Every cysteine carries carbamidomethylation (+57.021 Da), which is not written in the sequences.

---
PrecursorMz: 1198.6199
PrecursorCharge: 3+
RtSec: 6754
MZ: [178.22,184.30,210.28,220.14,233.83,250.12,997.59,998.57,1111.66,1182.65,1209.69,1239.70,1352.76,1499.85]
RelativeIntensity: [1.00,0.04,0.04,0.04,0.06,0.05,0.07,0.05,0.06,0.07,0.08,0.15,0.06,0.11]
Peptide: NYIQSLTQMPK[GG]MNFANVFIGANPLAVDLLEK
Confidence: 60%
Peak labels:
1239.70 y12
1499.85 y14
997.59 y9
1352.76 y13
1111.66 y10
250.12 a2

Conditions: Sample source (organism): Homo sapiens. Sample details: strain: HEK293T; material: cells; genotype: mysterin RING finger and RZ finger mutant (H4014N/H4509A) overexpression; extract: K-ε-GG ubiquitin remnant peptide enrichment. Proteins were cut into peptides with trypsin. How were the spectra acquired? On Orbitrap Fusion Lumos, using HCD.